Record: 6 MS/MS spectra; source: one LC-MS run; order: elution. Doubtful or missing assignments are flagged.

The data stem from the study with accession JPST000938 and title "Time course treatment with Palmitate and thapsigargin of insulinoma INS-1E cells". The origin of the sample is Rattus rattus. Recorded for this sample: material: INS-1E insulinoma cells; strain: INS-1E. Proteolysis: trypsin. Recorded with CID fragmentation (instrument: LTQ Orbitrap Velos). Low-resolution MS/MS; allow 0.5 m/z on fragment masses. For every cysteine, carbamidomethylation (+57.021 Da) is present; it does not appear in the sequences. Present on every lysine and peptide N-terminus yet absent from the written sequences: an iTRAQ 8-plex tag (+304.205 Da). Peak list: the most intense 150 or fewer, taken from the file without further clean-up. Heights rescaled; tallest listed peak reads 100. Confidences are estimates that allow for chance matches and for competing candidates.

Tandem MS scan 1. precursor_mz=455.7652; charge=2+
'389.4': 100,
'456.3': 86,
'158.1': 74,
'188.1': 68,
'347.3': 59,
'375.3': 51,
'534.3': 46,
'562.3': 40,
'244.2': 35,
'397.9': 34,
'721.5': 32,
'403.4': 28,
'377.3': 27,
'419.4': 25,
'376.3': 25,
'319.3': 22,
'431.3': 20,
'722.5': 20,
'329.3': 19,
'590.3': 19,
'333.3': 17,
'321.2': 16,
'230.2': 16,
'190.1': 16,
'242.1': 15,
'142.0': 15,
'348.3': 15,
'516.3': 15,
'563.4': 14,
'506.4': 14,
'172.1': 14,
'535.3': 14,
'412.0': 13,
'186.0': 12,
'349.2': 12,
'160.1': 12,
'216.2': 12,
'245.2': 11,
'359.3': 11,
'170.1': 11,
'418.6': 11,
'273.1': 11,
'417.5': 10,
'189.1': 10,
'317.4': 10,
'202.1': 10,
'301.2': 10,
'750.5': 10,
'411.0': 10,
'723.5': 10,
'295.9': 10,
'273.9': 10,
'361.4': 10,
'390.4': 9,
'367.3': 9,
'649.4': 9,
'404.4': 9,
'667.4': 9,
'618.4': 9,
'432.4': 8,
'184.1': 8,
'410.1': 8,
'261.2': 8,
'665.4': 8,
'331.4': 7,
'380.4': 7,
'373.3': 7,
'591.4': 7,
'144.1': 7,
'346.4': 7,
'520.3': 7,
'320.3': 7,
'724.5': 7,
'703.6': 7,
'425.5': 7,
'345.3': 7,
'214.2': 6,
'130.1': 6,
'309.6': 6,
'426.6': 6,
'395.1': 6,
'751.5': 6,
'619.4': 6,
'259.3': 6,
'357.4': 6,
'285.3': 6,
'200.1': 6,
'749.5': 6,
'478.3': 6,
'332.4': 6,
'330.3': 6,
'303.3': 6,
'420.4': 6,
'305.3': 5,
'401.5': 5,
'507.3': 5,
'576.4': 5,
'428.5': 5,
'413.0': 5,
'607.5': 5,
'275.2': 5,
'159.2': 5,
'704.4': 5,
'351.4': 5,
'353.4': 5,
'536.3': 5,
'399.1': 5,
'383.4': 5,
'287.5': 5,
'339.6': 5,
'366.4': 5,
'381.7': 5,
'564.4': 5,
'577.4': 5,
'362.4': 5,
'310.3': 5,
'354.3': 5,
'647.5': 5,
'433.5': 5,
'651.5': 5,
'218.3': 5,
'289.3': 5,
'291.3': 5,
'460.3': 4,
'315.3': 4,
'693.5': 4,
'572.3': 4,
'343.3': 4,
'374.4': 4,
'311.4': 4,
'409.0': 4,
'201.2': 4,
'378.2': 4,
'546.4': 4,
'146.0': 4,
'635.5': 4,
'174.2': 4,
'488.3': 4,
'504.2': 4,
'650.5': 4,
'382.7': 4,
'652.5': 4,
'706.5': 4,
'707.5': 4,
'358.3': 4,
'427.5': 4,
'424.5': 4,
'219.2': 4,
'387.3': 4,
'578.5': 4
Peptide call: unknown
Neutral mass: 909.516 Da

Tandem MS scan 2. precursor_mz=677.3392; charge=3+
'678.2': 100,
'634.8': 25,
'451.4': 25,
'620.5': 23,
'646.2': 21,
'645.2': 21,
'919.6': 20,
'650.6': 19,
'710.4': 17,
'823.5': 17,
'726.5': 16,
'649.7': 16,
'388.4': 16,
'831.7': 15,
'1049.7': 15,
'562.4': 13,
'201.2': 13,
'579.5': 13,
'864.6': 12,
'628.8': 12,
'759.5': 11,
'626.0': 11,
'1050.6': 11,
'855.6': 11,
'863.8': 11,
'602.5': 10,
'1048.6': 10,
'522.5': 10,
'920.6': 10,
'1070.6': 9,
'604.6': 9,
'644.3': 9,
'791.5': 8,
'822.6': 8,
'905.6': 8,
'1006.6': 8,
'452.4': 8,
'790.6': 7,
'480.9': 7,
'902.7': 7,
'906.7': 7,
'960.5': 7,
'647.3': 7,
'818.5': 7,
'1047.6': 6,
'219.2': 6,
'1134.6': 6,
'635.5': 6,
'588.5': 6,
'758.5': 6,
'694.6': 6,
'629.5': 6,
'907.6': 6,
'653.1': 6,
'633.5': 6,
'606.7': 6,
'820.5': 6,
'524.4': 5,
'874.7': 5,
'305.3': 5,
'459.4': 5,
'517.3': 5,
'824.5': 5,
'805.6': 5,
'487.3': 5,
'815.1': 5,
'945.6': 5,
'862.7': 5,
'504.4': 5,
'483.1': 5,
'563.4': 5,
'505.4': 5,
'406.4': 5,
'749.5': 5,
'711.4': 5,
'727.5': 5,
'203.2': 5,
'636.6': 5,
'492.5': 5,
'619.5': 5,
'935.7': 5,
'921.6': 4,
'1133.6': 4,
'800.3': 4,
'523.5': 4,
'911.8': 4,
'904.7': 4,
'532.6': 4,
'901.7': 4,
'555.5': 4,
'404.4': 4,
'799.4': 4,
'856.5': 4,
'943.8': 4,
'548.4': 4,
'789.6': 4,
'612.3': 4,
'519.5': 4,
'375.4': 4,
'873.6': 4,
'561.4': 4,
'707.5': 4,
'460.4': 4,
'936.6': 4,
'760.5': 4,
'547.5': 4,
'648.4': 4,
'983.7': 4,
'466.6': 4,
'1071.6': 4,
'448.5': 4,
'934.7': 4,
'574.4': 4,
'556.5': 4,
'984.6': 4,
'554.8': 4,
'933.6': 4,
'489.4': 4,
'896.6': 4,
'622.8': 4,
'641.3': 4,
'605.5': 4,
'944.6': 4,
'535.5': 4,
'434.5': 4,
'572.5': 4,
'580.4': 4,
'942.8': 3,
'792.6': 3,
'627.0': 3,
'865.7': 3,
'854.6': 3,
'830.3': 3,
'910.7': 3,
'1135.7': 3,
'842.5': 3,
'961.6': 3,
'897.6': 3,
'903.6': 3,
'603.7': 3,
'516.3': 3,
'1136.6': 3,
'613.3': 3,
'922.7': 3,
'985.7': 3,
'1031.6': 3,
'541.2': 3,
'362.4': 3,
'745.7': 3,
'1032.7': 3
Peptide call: M(ox)EELHSQEM(ox)QK, highly likely, 85%
Formula: C70[13C]14H140N22[15N]2O29S2
Monoisotopic mass: 2029.0070 Da
Mass error: -5.5 ppm
Matched intensity: 17%
Cleavages seen: 8 of 10
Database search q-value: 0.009
Neutral mass: 2028.996 Da
Assigned peaks: 451.4 y1 +K; 579.5 y2 +Q; 855.6 y4 +EM(ox); 983.7 y5 +Q; 492.5 y5²⁺; 1070.6 y6 +S; 604.6 y7²⁺ +H; 710.4 b3 +M(ox)EE; 823.5 b4 +L; 960.5 b5 +H; 480.9 b5²⁺; 1047.6 b6 +S; 524.4 b6²⁺; 588.5 b7²⁺ +Q; 653.1 b8²⁺ +E; 726.5 y3 or b9²⁺; 580.4 y2 isotope; 711.4 b3 isotope; 824.5 b4 isotope; 856.5 y4 isotope; 961.6 b5 isotope; 1071.6 y6 isotope

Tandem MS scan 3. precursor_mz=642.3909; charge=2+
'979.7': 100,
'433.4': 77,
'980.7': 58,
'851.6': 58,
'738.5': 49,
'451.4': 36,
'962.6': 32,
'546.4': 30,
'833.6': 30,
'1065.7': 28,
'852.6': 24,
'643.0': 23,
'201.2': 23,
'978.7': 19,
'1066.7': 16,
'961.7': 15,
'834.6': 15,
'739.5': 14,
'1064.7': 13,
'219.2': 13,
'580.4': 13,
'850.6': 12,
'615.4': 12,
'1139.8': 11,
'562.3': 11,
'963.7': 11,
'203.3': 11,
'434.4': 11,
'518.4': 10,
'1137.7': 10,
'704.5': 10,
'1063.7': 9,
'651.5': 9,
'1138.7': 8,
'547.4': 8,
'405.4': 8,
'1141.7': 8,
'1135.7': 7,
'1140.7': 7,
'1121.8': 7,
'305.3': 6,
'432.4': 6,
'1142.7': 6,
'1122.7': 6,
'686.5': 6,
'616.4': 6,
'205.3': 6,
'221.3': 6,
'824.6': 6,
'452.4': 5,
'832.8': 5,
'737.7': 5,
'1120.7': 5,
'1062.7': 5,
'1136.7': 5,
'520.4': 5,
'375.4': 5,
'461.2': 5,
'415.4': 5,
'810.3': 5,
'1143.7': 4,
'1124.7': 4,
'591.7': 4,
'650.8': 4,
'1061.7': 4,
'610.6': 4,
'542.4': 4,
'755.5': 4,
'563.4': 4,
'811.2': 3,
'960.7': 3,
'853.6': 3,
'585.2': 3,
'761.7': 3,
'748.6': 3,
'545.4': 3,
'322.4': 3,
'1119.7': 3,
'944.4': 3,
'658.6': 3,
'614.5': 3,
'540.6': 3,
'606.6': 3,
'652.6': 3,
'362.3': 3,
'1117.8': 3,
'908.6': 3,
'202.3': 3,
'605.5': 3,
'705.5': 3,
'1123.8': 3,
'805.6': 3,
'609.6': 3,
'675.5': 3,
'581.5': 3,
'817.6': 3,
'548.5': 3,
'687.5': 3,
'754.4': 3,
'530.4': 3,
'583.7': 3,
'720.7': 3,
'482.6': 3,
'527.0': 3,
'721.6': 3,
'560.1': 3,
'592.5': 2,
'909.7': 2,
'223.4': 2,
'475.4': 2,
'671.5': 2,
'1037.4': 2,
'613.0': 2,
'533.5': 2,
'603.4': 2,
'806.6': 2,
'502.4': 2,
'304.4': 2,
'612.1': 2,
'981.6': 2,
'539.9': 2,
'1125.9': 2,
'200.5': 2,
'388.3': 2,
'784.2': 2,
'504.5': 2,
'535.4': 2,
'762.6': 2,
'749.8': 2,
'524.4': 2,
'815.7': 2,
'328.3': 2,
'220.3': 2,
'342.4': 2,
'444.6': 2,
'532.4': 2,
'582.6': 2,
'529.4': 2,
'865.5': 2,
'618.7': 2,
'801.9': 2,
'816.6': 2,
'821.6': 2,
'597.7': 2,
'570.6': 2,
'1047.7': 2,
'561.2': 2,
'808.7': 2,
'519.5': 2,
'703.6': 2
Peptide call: unassigned
Neutral mass: 1282.767 Da

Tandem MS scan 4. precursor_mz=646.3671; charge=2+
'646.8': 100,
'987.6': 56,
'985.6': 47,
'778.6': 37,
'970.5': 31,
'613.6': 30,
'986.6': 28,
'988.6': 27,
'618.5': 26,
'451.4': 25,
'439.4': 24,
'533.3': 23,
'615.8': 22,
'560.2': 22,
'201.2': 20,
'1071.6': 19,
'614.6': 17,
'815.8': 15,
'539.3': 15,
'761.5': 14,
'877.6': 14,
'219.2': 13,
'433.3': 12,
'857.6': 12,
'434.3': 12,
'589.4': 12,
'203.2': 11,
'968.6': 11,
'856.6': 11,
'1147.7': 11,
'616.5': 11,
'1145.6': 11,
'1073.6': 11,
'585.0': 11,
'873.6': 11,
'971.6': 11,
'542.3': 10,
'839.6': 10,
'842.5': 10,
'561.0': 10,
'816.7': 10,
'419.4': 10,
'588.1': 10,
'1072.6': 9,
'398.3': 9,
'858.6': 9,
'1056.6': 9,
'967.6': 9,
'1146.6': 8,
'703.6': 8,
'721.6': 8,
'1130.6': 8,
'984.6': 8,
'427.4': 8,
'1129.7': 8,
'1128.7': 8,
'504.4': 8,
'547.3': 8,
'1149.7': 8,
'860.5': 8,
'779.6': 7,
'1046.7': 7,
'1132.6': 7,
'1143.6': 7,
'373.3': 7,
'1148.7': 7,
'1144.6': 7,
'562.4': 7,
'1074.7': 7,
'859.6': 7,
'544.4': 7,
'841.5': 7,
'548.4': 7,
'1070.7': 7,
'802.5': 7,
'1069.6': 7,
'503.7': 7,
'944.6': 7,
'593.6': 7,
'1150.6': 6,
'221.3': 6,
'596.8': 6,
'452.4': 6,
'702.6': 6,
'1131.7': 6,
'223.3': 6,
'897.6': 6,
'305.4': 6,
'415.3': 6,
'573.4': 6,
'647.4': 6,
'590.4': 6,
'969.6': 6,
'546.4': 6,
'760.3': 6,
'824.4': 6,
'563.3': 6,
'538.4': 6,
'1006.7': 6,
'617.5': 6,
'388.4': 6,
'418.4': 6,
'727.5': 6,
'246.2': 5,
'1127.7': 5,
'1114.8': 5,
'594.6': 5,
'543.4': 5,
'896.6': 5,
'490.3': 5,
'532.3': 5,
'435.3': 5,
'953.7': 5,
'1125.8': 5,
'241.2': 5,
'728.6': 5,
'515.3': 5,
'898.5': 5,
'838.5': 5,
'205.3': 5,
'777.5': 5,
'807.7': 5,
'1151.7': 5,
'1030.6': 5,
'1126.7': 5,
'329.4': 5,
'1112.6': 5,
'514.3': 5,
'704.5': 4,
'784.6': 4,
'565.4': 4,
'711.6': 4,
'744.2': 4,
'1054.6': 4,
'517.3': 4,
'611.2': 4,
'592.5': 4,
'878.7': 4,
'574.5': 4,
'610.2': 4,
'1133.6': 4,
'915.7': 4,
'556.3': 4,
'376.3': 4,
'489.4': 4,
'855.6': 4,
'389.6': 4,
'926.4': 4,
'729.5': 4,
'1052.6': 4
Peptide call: NAVLNTEAR, more likely than not, 65%
Neutral mass: 1290.720 Da
Assigned peaks: 246.2 y2 +AR; 802.5 y7; 873.6 y8 +A; 419.4 b1 +N; 490.3 b2 +A; 589.4 b3 +V; 702.6 b4 +L; 1046.7 b7 +NTE; 855.6 y8-H2O

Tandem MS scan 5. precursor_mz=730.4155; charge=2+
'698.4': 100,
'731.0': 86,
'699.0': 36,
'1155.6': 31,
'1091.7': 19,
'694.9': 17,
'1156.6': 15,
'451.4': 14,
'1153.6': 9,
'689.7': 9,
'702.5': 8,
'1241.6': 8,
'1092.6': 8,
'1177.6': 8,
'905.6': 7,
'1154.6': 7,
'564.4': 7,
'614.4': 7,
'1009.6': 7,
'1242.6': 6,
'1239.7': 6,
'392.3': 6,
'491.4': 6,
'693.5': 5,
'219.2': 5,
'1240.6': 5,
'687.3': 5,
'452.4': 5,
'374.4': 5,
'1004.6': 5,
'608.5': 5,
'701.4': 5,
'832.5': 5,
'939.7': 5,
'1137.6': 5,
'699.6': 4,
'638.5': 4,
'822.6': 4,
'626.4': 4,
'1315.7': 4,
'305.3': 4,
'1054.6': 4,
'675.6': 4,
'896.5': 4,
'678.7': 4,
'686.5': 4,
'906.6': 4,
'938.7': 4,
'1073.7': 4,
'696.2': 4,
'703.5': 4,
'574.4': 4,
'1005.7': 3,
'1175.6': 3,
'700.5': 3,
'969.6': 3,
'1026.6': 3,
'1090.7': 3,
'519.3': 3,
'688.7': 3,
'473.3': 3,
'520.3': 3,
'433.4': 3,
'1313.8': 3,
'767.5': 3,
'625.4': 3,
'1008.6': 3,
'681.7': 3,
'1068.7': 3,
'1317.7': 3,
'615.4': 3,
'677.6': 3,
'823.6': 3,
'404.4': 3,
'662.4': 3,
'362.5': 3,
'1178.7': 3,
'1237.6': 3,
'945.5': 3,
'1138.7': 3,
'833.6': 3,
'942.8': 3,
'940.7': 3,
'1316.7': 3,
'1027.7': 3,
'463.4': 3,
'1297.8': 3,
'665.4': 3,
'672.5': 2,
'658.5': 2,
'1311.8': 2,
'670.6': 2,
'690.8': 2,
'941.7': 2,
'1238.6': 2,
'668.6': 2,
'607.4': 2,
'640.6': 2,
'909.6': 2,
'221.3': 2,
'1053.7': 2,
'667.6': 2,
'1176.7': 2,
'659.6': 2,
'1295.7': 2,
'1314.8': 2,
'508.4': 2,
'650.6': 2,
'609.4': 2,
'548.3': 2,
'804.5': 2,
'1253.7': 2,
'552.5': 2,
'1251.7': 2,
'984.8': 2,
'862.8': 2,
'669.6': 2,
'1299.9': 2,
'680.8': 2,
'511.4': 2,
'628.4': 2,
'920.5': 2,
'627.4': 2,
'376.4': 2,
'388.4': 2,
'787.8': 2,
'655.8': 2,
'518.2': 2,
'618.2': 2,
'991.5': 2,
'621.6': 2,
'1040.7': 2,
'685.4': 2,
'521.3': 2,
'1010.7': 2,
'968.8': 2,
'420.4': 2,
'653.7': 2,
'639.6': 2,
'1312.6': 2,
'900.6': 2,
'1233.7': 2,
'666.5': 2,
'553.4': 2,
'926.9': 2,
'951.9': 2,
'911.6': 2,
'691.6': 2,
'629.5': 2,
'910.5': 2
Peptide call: SVM(ox)EELK, highly likely, 85%
Formula: C49[13C]14H110N14[15N]2O20S
Monoisotopic mass: 1458.8213 Da
Mass error: -3.3 ppm
Matched intensity: 11%
Cleavages seen: 6 of 6
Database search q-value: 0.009
Neutral mass: 1458.816 Da
Assigned peaks: 451.4 y1 +K; 564.4 y2 +L; 693.5 y3 +E; 822.6 y4 +E; 969.6 y5 +M(ox); 1068.7 y6 +V; 392.3 b1 +S; 491.4 b2 +V; 638.5 b3 +M(ox); 767.5 b4 +E; 896.5 b5 +E; 1009.6 b6 +L; 433.4 y1-H2O; 804.5 y4-H2O; 473.3 b2-H2O; 463.4 a2; 452.4 y1 isotope; 639.6 b3 isotope; 1010.7 b6 isotope

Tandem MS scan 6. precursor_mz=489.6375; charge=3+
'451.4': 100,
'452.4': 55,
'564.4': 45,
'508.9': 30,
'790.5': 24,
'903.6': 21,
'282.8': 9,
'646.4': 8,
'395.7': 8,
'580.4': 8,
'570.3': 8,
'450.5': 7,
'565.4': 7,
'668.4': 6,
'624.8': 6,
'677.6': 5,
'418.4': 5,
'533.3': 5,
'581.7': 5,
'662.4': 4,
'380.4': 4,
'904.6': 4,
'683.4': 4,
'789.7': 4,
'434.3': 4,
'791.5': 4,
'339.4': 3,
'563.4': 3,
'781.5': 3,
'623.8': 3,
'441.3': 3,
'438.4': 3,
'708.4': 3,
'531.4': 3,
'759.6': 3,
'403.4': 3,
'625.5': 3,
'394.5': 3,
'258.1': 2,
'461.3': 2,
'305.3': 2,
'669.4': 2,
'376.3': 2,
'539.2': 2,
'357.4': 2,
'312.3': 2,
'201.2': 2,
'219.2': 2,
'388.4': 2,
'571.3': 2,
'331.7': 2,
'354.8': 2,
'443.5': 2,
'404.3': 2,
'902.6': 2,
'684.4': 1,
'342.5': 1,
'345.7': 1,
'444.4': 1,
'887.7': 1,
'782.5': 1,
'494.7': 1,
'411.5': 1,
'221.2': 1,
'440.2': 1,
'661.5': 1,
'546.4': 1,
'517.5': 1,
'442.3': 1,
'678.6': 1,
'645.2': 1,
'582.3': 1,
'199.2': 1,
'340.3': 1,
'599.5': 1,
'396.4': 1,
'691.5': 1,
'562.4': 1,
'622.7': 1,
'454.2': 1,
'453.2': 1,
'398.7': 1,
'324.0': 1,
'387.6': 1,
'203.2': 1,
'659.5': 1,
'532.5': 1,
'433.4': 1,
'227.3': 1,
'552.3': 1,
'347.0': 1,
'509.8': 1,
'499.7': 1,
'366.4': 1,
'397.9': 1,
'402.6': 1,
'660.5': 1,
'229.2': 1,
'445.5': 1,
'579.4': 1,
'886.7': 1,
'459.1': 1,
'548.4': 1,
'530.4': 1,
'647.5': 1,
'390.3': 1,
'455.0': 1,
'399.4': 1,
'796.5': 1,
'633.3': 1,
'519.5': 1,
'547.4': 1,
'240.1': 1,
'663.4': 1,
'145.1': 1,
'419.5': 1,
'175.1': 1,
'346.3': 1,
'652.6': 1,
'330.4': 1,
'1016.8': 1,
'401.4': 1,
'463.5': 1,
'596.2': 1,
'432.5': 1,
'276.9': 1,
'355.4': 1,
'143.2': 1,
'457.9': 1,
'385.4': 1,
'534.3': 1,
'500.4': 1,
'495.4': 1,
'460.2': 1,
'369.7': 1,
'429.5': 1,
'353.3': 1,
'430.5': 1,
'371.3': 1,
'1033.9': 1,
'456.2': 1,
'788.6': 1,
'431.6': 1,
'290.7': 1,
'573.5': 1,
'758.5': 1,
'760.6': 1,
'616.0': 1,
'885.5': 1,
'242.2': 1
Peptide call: EVEQLIK, more likely than not, 80% or EDLQILK, less likely, 10%
Neutral mass: 1465.891 Da
Assigned peaks under the best match: 451.4 y1 +K; 564.4 y2 +I; 282.8 y2²⁺; 677.6 y3 +L; 339.4 y3²⁺; 403.4 y4²⁺ +Q; 533.3 b2 +EV; 662.4 b3 +E; 790.5 b4 +Q; 395.7 b4²⁺; 903.6 b5 +L; 508.9 b6²⁺ +I; 534.3 b2 isotope; 565.4 y2 isotope; 663.4 b3 isotope; 678.6 y3 isotope; 791.5 b4 isotope; 904.6 b5 isotope